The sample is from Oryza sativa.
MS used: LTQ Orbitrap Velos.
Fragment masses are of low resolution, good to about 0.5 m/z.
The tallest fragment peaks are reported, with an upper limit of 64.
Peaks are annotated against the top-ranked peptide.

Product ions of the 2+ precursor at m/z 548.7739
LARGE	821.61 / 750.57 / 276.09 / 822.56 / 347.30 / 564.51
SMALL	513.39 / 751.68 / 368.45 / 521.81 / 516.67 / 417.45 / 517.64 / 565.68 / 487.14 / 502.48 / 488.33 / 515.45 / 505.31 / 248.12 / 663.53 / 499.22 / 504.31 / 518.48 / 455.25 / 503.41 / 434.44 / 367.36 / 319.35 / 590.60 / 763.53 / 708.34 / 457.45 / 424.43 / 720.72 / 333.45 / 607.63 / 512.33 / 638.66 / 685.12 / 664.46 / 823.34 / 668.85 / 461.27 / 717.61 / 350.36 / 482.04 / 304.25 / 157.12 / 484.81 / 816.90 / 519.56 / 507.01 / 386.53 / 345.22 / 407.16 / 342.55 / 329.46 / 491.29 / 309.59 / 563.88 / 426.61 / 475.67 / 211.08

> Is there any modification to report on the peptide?
Yes, this peptide has oxidation on M1 and oxidation on M6.

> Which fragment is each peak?
304.25 [y2 +ER]; 417.45 [y3 +L]; 564.51 [y4 +M(+15.99)]; 750.57 [y6 +SV]; 821.61 [y7 +A]; 347.30 [b3 +M(+15.99)KA]; 434.44 [b4 +S]; 515.45 [b5-H2O]; 319.35 [a3]; 565.68 [y4 iso1]; 751.68 [y6 iso1]; 822.56 [y7 iso1]

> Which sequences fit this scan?
- M(+15.99)KASVM(+15.99)LER - high, 99%

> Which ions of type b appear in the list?
b3 and b4.

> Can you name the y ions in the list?
y2, y3, y4, y6 and y7.

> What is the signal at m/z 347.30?
m/z 347.30: b3, the first 3 residues (MKA), charge 1+.